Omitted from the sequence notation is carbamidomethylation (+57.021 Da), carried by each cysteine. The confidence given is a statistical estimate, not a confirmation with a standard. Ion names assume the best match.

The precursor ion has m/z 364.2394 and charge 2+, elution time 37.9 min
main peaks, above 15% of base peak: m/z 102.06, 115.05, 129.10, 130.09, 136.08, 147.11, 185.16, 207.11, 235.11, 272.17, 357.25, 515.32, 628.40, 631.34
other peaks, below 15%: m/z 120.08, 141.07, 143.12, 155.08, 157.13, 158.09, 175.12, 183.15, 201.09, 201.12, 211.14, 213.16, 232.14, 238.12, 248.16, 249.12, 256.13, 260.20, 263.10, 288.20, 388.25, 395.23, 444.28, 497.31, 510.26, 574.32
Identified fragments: 129.10 is y1-18; 130.09 is y1-17; 147.11 is y1; 185.16 is a2; 213.16 is b2; 238.12 is int(ASP-18); 256.13 is int(ASP); 260.20 is y2; 357.25 is y3; 444.28 is y4; 497.31 is y5-18; 515.32 is y5; 628.40 is y6
Suggested sequence: VLASPLK, probability 95%
Intensity explained: 37%; Cleavages seen: 6 of 6; Protein: 1,3-beta-glucan synthase (Mp_3g24830, A0AAF6B4H1); Position in protein: 1474-1480; Taxon: Marchantia polymorpha; Precursor neutral mass: 726.464 Da

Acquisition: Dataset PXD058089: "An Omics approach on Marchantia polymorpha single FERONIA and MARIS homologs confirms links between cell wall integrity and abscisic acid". Organism(s): Marchantia polymorpha. Recorded for this sample: run type: fraction series; material: thallus with rhizoids; pooled conditions: Tak-1, Tak-2, Mpfer-1, Mpmri-1; extract: strong cation exchange fractionation; fraction: SCX fraction 5. The digestion used trypsin. These are HCD spectra acquired on Q Exactive Plus.